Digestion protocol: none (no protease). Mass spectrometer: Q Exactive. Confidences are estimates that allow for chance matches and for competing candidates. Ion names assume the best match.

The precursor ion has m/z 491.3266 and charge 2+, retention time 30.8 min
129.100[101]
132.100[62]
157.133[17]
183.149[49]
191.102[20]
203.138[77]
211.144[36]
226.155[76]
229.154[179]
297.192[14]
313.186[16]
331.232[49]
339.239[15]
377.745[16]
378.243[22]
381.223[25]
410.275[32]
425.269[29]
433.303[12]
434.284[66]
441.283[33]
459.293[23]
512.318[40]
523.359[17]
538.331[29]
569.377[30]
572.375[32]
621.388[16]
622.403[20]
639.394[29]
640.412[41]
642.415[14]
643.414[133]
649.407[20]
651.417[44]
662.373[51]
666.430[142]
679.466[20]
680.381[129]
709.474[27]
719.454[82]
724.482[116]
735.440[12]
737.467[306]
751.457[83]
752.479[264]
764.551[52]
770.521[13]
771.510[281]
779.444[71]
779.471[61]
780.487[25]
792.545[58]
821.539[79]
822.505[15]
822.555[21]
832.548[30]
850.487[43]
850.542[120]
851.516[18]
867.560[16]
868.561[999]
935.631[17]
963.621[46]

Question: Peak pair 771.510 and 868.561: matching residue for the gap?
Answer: A gap of 97.051 fits proline (P), residue mass 97.053.

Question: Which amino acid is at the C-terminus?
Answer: L/I, leucine or isoleucine.

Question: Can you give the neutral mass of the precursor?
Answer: 980.639 Da, from (m/z − 1.00728) × 2.

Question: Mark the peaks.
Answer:
  132.100 y1+
  183.149 a2+
  203.138 y2+
  211.144 b2+
  226.155 internal-PK
  297.192 internal-PKA
  313.186 internal-ALQ
  331.232 y3+
  339.239 b3+
  377.745 y7-NH3++
  410.275 b4+
  441.283 y4-H2O+
  459.293 y4+
  523.359 b5+
  538.331 internal-PKALQ
  572.375 y5+
  643.414 y6+
  651.417 b6+
  666.430 internal-PKALQK
  771.510 y7+
  822.555 a8+
  832.548 b8-H2O+
  850.542 b8+
  868.561 y8+

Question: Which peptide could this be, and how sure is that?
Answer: IPKALQKAL (prob. 99%)

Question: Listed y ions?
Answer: y1, y2, y3, y4, y5, y6, y7 and y8.

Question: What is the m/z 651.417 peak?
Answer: The ion b6+ gives the peak at m/z 651.417; it corresponds to the first 6 residues (IPKALQ), charge 1+.

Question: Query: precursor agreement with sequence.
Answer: +0.4 ppm, based on a calculated m/z of 491.3264.

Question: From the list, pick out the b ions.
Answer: b2, b3, b4, b5, b6 and b8.